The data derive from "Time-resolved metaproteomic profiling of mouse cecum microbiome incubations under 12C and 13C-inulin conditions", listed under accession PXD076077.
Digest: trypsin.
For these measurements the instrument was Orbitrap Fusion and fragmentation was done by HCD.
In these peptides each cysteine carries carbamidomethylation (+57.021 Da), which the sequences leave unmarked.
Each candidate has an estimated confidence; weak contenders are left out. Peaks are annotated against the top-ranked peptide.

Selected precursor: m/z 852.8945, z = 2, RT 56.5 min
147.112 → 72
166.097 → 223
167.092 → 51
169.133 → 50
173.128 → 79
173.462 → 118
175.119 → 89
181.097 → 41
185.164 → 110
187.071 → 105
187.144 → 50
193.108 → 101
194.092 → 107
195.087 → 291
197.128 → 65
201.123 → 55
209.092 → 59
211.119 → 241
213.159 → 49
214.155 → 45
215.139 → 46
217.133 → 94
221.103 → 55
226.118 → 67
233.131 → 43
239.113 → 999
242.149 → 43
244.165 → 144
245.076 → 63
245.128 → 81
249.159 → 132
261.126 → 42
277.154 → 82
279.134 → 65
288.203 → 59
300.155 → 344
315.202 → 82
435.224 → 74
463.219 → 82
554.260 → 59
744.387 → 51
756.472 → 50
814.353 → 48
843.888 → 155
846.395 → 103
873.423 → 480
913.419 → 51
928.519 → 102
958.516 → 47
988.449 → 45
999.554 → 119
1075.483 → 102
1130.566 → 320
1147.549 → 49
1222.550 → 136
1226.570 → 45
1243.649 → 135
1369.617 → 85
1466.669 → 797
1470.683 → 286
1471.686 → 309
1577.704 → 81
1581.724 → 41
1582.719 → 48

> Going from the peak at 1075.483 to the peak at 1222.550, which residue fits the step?
They sit 147.067 apart, and that matches phenylalanine (F) (residue mass 147.068).

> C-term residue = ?
Tyrosine, i.e. Y.

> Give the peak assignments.
554.26 is y4, 873.42 is y6 +YR, 988.45 is y7 +D, 1075.48 is y8 +S, 1222.55 is y9 +F, 1369.62 is y10 +F, 1466.67 is y11 +P, 239.11 is b2 +HT, 221.10 is b2-18, 814.35 is b7-18, 211.12 is a2, 843.89 is precursor-18^2

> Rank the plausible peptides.
1. HTPFFSDYRPQFY (99%)

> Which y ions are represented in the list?
y4, y6, y7, y8, y9, y10 and y11.